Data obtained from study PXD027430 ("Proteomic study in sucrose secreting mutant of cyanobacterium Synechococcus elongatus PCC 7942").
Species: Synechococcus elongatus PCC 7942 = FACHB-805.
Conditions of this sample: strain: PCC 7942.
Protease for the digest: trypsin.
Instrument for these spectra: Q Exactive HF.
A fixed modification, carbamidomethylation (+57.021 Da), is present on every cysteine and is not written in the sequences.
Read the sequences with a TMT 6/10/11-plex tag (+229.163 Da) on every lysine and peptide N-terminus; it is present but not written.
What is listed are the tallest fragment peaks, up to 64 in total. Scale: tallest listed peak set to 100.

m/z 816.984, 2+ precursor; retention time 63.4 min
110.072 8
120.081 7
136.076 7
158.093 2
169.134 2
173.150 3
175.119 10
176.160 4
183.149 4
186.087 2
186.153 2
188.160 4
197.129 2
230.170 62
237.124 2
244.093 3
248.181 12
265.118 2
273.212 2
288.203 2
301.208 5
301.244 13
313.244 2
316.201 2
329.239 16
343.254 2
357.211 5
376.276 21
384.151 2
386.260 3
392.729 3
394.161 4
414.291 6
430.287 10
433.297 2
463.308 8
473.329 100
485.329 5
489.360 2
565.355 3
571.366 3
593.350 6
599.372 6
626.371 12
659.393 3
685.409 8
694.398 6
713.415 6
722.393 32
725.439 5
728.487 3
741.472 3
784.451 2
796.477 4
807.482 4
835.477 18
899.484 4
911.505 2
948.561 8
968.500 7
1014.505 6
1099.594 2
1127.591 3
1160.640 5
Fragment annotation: 376.28 y1 +K, 473.33 y2 +P, 685.41 y4 +PD, 329.24 b1 +V, 430.29 b2 +T, 593.35 b3 +Y, 722.39 b4 +E, 835.48 b5 +I, 948.56 b6 +I, 1160.64 b8 +PD, 301.24 a1, 565.36 a3, 694.40 a4, 807.48 a5, 237.12 internal TY-CO, 265.12 internal TY, 394.16 internal TYE, 136.08 imm. Y, 230.17 cleaved tag
Likeliest peptide: VTYEIIPDPK (prob. 99%)
Modified residues: only the fixed ones
Formula: C71[13C]8H127N13[15N]2O21
Calculated mass: 1631.9540 Da
Backbone bonds with an ion: 8 of 9
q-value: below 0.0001
Neutral mass: 1631.953 Da